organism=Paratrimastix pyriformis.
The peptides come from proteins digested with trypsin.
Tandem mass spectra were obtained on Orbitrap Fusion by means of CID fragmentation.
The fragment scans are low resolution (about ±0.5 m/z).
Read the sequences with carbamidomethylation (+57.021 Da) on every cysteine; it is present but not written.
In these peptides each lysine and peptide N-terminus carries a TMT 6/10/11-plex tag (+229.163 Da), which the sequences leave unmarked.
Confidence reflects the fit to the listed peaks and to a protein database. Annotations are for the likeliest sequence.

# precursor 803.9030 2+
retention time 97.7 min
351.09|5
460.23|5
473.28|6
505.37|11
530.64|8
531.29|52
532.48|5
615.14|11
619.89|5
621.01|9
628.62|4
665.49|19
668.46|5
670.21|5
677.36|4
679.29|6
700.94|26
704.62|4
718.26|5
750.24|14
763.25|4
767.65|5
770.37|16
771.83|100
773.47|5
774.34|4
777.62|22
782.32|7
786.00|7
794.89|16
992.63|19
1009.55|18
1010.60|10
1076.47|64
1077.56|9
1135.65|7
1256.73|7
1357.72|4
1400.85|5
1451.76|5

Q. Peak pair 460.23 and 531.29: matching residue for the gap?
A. The distance between the peaks is 71.06, which fits the residue mass of alanine (A), 71.04.

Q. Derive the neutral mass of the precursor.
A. The m/z less the proton mass (1.00728), all multiplied by 2, is 1605.791 Da.

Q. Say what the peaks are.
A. {"y10": 1076.47, "b3": 531.29, "b8": 992.63, "p-H2O^2": 794.89, "y5": 615.14, "y10 13C": 1077.56, "b10": 1256.73, "b6": 782.32, "b3 13C": 532.48, "y3": 351.09, "b2": 460.23, "b11": 1357.72}

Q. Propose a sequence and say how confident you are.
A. ETAPPGPITYTCA (0.99)

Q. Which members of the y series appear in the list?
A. y3, y5 and y10.